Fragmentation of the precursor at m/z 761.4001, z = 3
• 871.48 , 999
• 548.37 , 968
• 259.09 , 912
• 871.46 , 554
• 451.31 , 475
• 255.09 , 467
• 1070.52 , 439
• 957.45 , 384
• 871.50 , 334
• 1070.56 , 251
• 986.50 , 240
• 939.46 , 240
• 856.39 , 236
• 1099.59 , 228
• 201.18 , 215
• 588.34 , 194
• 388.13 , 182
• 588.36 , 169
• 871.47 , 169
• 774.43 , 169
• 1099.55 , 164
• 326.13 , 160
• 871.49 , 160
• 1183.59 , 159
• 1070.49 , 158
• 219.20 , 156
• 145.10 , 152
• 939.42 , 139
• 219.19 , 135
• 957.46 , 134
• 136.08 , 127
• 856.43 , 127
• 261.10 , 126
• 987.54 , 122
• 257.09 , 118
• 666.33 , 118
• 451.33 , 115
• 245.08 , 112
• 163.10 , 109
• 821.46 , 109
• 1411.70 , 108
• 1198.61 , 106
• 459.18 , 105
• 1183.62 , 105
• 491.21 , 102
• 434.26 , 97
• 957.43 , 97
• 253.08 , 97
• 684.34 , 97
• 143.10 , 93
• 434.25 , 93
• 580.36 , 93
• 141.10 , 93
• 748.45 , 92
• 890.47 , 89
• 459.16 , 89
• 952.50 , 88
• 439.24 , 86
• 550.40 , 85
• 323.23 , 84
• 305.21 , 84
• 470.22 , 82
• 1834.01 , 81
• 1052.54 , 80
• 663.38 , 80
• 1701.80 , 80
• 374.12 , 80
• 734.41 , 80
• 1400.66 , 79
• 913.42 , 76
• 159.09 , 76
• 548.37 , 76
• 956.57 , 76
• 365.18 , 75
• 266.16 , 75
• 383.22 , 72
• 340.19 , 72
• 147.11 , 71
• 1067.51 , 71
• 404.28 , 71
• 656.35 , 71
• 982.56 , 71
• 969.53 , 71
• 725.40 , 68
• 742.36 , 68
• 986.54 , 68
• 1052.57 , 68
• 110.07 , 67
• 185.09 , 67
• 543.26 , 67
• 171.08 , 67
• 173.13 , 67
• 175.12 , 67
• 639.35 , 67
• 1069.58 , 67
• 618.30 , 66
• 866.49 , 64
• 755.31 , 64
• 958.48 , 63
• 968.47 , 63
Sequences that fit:
- (itraq8)-ESYGDTLIIDPWGTVVGR (99%)
Mods: an iTRAQ 8-plex tag on the N-terminus
Formula: C96[13C]7H160N25[15N]O32
Precursor mass error: -4.9 ppm
Explained intensity: 26%
Backbone bonds with an ion: 11 of 17
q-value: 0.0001
Measured neutral mass: 2281.178 Da
Order not shown by the fragments: S2-Y3, G4-D5, G13-G17
Peak identities:
175.12 → y1
588.34 → y6
774.43 → y7
871.48 → y8
986.50 → y9
1099.59 → y10
663.38 → y12 2+
434.26 → b1
684.34 → b3
856.39 → b5
957.45 → b6
1070.52 → b7
1183.62 → b8
1411.70 → b10
939.42 → b6-H2O
1052.54 → b7-H2O
656.35 → a3
136.08 → Y immonium
159.09 → W immonium

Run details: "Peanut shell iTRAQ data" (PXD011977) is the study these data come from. The sample originates from Arachis hypogaea. Sample details: run type: fraction series; material: shell; extract: high-pH reversed-phase peptide fraction; itraq channels: mixed treatment conditions. Digestion: trypsin. Tandem mass spectra were obtained on TripleTOF 5600.